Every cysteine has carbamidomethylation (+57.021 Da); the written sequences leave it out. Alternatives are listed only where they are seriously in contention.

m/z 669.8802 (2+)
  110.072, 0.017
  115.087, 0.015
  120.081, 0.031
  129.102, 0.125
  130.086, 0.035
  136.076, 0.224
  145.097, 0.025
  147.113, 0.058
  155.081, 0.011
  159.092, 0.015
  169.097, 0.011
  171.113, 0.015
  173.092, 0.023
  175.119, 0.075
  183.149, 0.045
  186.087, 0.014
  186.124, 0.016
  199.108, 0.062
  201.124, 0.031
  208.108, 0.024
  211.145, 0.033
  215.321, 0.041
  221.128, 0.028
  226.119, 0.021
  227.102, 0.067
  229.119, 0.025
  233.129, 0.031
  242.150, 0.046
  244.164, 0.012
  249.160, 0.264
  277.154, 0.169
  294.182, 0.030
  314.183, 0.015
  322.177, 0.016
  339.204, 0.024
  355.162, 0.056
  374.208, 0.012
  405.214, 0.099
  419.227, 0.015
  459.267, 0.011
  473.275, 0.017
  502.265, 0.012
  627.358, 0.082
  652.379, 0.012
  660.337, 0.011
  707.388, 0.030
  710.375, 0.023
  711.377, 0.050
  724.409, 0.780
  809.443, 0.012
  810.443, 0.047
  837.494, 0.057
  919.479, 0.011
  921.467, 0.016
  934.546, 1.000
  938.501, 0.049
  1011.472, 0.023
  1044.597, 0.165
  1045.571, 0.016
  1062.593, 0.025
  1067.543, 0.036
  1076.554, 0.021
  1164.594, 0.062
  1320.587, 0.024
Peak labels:
mz,ion
136.076,imm(Y)
169.097,PA internal
175.119,y1
183.149,PL-CO internal
211.145,PL internal
226.119,QP internal
242.150,LQ internal
249.160,a2
277.154,b2
314.183,y7^2+
339.204,LQP internal
405.214,b3
459.267,y5
502.265,b4
627.358,y7
707.388,y8-NH3
724.409,y8
837.494,y9
934.546,y10
1045.571,y11-NH3
Suggested sequence: YLQPLPPAAAAAR (confidence 99%)
Chemical formula: C62H99N17O16
Precursor error: +0.2 ppm
Share of listed intensity explained: 68%
Bonds covered: 7 of 12
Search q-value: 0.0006

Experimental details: Origin (species): Brachypodium distachyon. Sample details: material: leaf; health: healthy; extract: co-immunoprecipitation eluate, in-gel trypsin digest. enzyme=trypsin. Measurements were performed with Q Exactive HF as the instrument. Charge deconvolution was applied to those fragments whose charge was readable.